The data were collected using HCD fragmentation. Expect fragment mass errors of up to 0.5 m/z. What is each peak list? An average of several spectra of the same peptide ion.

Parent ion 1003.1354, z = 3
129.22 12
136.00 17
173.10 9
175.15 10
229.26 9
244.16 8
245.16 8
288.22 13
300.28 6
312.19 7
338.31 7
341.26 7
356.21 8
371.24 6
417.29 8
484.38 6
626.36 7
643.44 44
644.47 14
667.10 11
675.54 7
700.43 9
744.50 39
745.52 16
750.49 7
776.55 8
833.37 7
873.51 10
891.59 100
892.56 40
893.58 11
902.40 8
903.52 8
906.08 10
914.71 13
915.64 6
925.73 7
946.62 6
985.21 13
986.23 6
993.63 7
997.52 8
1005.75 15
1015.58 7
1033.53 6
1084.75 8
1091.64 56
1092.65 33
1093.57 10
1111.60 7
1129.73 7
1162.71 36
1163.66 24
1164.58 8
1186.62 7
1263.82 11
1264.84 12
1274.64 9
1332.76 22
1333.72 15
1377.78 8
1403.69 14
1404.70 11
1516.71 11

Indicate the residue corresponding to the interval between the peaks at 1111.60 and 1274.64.
A residue mass of 163.06, that of tyrosine (Y), matches the observed gap of 163.04.

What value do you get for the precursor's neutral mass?
Using (m/z − 1.00728) × 3, the mass is 3006.384 Da.

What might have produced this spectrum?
{"GDESLSAEAHNYELNNTASIFTPEELR": "99%"}

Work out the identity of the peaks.
173.10  b2
175.15  y1
288.22  y2
371.24  b4-H2O
417.29  y3
484.38  b5-H2O
626.36  y5-NH3
643.44  y5
644.47  y5+i
744.50  y6
745.52  y6+i
891.59  y7
892.56  y7+i
914.71  b17-H2O^2
993.63  b19-H2O^2
997.52  b10
1091.64  y9
1092.65  y9+i
1111.60  b11
1162.71  y10
1163.66  y10+i
1263.82  y11
1274.64  b12
1377.78  y12
1403.69  b13
1404.70  b13+i
1516.71  b14

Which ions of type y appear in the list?
y1, y2, y3, y5, y6, y7, y9, y10, y11 and y12.